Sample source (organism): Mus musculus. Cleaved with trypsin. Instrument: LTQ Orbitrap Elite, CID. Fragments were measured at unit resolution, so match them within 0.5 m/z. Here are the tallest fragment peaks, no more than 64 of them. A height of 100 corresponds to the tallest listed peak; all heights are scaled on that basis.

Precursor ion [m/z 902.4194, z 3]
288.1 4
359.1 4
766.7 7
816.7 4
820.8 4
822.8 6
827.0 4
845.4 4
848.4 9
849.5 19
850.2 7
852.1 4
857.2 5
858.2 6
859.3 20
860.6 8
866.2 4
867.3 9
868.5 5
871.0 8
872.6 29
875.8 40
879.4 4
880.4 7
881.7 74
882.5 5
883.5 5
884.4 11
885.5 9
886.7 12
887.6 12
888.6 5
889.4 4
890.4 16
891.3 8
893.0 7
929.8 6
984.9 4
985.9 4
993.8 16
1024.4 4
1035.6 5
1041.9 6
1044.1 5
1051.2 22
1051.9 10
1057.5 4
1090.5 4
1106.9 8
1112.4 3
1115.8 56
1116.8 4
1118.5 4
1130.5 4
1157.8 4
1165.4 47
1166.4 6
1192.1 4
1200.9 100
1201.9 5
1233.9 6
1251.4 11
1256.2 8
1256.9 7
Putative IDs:
* [+57.0215]-FTAVEDQYYC[+57.0215]VDC[+57.0215]YKNFVAKK, probability 75%
* none of these, probability 25%
Ions assigned: {"288.1": "b2-H2O", "359.1": "b3-H2O", "848.4": "b7", "993.8": "y15^2", "1051.2": "y16^2", "1057.5": "b16^2", "1106.9": "y17-H2O^2 or y17-NH3^2", "1115.8": "y17^2", "1165.4": "y18^2", "1200.9": "y19^2", "1251.4": "y20^2"}